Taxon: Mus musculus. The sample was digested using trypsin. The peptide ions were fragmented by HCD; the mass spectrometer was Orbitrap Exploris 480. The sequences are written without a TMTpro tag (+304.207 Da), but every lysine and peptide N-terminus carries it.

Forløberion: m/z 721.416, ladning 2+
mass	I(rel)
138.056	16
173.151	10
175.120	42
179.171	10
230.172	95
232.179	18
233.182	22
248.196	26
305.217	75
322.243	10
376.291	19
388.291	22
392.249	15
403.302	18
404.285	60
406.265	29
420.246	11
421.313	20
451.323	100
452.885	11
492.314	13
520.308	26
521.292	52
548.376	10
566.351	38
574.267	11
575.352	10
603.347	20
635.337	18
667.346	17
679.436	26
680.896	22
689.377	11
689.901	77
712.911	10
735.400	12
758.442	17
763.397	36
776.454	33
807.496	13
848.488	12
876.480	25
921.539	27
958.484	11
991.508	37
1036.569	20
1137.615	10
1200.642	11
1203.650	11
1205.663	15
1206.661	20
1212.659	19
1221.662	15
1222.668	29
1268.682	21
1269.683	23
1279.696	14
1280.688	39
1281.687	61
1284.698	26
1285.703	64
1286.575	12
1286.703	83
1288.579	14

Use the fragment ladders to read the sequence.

The precursor at m/z 721.416, charge 2+, has a neutral mass of 1440.817 Da.

y ladder as read from the C-terminus, with water plus a proton (19.018) as the base:
y1 451.323: +432.305 = K(+304.21)
y2 566.351: +115.028 = D
y3 679.436: +113.085 = L/I
y4 807.496: +128.060 = Q
y5 921.539: +114.043 = N
y6 1036.569: +115.030 = D
Subtract the last y ion from the whole peptide (MH+): 405.26 = T with the terminal +304.21

b ions: N-terminus first, starting mass one proton (1.007):
b1 406.265: +405.258 = T with the terminal +304.21
b2 521.292: +115.027 = D
b3 635.337: +114.045 = N
b4 763.397: +128.060 = Q
b5 876.480: +113.083 = L/I
b6 991.508: +115.028 = D
How far from the last b ion to MH+ minus water? 432.31 = K(+304.21)

Sequence matched: TDNQLDK (theoretical mass 1440.807 Da). The ladders do not distinguish L from I.

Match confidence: 99%
Assignments: 305.217 intact tag, 406.265 b1, 451.323 y1, 521.292 b2, 566.351 y2, 635.337 b3, 679.436 y3, 735.400 a4, 763.397 b4, 807.496 y4, 848.488 a5, 876.480 b5, 921.539 y5, 991.508 b6, 1036.569 y6